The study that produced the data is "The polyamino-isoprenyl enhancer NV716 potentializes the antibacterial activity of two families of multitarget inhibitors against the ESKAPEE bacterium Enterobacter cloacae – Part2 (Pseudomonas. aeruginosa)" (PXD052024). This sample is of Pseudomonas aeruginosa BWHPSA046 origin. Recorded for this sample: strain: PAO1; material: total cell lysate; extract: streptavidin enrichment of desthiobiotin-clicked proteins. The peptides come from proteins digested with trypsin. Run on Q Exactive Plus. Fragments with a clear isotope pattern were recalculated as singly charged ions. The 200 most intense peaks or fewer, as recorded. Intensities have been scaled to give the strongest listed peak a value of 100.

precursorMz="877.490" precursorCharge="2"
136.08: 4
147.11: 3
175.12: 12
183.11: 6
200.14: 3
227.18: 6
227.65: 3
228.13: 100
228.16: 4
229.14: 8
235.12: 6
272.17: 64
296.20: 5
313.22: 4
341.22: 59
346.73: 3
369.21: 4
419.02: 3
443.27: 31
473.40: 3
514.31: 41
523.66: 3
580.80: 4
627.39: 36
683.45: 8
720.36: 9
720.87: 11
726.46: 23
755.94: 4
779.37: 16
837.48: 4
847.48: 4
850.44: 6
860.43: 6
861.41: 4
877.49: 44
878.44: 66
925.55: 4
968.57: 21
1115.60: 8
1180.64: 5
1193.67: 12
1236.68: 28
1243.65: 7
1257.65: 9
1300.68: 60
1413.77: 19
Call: LNILGQM[Oxidation]NQVIAK[Carbamyl]PR (0.90)
Elemental formula: C75H132N24O22S; Matched intensity: 72%; Cleavages seen: 12 of 14; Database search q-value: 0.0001; Organism: Pseudomonas aeruginosa
Annotated peaks: [(175.12, "y(1)"), (272.17, "y(2)"), (443.27, "y(3)"), (514.31, "y(4)"), (627.39, "y(5)"), (726.46, "y(6)"), (968.57, "y(8)"), (1115.60, "y(9)"), (1243.65, "y(10)"), (1300.68, "y(11)"), (1413.77, "y(12)"), (228.13, "b(2)"), (341.22, "b(3)"), (1236.68, "y(11)-CH4SO"), (200.14, "a(2)"), (313.22, "a(3)"), (877.49, "precursor++"), (227.18, "int IL"), (229.14, "b(2) 13C")]